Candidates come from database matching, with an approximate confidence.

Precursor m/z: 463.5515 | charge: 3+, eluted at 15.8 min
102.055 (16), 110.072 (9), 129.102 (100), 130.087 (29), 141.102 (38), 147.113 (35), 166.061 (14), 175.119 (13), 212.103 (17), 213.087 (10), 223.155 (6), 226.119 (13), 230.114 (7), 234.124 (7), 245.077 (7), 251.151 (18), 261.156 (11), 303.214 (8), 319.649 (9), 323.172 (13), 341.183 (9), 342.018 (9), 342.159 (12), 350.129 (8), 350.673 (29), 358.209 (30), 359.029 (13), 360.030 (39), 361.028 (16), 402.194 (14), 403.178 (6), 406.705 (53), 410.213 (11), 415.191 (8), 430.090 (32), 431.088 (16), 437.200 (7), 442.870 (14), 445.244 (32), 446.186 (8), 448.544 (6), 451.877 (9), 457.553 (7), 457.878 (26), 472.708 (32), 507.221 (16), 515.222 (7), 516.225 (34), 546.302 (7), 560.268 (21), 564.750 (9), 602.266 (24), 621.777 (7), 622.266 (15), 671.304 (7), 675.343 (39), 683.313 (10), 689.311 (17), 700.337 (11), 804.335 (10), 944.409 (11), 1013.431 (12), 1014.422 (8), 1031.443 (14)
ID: (cam)-KRNEDEDSPNK (confidence 65%) / K(cam)RNEDEDSPNK (confidence 15%) / KRNE(cam)DEDSPNK (confidence 5%)
The peaks do not settle the modification site.
Peak assignments for the leading candidate: 102.055 -> immonium E, 129.102 -> y1-H2O+, 130.087 -> y1-NH3+, 147.113 -> y1+, 212.103 -> internal-PN, 245.077 -> internal-ED, 261.156 -> y2+, 341.183 -> y3-NH3+, 342.159 -> b5-NH3++, 350.673 -> b5++, 358.209 -> y3+, 415.191 -> b6++, 445.244 -> y4+, 457.553 -> prec-H2O+++, 457.878 -> prec-NH3+++, 472.708 -> b7++, 507.221 -> b8-H2O++, 515.222 -> internal-RNED, 516.225 -> b8++, 560.268 -> y5+, 564.750 -> b9++, 602.266 -> y10++, 621.777 -> b10++, 671.304 -> y6-H2O+, 683.313 -> b5-NH3+, 689.311 -> y6+, 700.337 -> b5+, 804.335 -> y7+, 944.409 -> b7+, 1013.431 -> b8-H2O+, 1014.422 -> b8-NH3+, 1031.443 -> b8+

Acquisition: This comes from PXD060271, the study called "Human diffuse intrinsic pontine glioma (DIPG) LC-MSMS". Sample organism: Homo sapiens. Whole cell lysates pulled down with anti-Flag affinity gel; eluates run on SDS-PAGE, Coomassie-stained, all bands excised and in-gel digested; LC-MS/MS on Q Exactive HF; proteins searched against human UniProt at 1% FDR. Sample details: material: cells; extract: anti-Flag immunoprecipitation. The protein sample was treated with trypsin for digestion. The instrument was Q Exactive HF, and the fragmentation method was HCD.